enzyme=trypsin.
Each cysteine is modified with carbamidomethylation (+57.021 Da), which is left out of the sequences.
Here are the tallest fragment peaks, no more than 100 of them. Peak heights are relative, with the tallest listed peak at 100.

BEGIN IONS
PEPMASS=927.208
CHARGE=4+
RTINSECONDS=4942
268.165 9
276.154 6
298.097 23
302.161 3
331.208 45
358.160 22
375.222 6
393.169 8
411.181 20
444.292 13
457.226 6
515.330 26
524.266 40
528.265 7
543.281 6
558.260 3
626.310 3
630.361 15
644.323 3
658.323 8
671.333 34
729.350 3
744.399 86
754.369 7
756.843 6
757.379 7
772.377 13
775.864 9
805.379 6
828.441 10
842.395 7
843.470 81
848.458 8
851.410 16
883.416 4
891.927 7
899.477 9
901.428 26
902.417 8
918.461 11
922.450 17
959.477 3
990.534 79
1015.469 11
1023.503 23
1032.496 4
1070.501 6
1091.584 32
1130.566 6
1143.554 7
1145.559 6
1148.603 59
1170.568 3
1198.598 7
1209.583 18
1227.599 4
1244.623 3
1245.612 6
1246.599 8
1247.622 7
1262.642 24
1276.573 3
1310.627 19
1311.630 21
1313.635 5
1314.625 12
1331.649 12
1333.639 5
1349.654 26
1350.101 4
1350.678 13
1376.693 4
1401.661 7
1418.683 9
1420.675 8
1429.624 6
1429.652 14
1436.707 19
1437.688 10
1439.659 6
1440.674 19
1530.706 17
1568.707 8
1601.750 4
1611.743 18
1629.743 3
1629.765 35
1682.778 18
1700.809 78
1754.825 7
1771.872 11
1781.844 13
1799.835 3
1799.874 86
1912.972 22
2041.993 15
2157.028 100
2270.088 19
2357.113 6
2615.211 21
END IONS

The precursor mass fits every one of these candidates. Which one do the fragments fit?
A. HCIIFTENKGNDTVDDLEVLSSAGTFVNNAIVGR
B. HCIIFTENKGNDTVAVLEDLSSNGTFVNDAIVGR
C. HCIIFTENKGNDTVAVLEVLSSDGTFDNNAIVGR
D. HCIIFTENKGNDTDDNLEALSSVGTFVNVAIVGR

B
Count the b and y ions that match: 15 for A, 32 for B, 19 for C and 14 for D.

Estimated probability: 0.99
Peak labels: b2 (298.097) | y3 (331.208) | internal-LED (358.160) | b3-H2O (393.169) | b3 (411.181) | y4 (444.292) | internal-VLED (457.226) | y5 (515.330) | b4 (524.266) | y6 (630.361) | b5 (671.333) | y7 (744.399) | b6-H2O (754.369) | b13-H2O 2+ (756.843) | b20 3+ (757.379) | b6 (772.377) | b15-NH3 2+ (842.395) | y8 (843.470) | b7-H2O (883.416) | b16-NH3 2+ (891.927) | b7 (901.428) | y9 (990.534) | b8 (1015.469) | b19-NH3 2+ (1070.501) | y10 (1091.584) | y22-NH3 2+ (1130.566) | b9 (1143.554) | y11 (1148.603) | b21-NH3 2+ (1170.568) | y12-H2O (1244.623) | y12-NH3 (1245.612) | y12 (1262.642) | b11 (1314.625) | y13-H2O (1331.649) | b25-H2O 2+ (1349.654) | a12 (1401.661) | y14-H2O (1418.683) | b12 (1429.652) | y14 (1436.707) | b13 (1530.706) | b14-H2O (1611.743) | b14 (1629.765) | b15-H2O (1682.778) | b15 (1700.809) | a16 (1771.872) | b16-H2O (1781.844) | b16 (1799.874) | b17 (1912.972) | b18 (2041.993) | b19 (2157.028) | b20 (2270.088) | b21 (2357.113) | b24 (2615.211)